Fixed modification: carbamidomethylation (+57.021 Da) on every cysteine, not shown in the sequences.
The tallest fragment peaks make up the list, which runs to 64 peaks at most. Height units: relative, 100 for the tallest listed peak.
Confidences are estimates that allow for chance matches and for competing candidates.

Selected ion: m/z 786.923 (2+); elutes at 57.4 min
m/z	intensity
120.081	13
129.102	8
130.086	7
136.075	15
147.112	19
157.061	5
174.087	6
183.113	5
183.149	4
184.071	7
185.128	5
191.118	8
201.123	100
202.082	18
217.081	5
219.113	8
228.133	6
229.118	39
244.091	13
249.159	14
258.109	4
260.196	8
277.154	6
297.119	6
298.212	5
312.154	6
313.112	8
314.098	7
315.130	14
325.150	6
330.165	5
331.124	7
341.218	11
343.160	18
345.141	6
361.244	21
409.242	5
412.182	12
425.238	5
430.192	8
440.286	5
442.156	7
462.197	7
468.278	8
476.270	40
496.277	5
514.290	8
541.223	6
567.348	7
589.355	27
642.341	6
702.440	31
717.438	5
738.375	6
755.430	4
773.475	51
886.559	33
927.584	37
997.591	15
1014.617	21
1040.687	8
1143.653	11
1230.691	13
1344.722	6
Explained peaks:
m/z 129.102: y1-H2O
m/z 130.086: y1-NH3
m/z 147.112: y1
m/z 174.087: internal-NS-CO
m/z 184.071: internal-NS-H2O
m/z 185.128: internal-LA
m/z 201.123: a2
m/z 202.082: internal-NS
m/z 217.081: internal-SE
m/z 228.133: internal-LN
m/z 229.118: b2
m/z 258.109: internal-EQ
m/z 260.196: y2
m/z 298.212: internal-LAL
m/z 312.154: internal-IDT-H2O
m/z 313.112: internal-NSE-H2O
m/z 325.150: b3-H2O
m/z 330.165: internal-IDT
m/z 331.124: internal-NSE
m/z 343.160: b3
m/z 345.141: internal-SEQ
m/z 361.244: y3
m/z 412.182: b4-H2O
m/z 430.192: b4
m/z 476.270: y4
m/z 541.223: b5-H2O
m/z 589.355: y5
m/z 702.440: y6
m/z 773.475: y7
m/z 886.559: y8
m/z 997.591: y9-NH3
m/z 1014.617: y9
m/z 1143.653: y10
m/z 1230.691: y11
m/z 1344.722: y12
Matches: {"DLNSEQLALIDTIK": "90%"}
Modifications: none
Chemical formula: C68H117N17O25
Theoretical neutral mass: 1571.8407 Da
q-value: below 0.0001
Precursor neutral mass: 1571.831 Da
Order not shown by the fragments: D1-L2

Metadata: Digestion enzyme: trypsin. Acquisition: HCD on Q Exactive.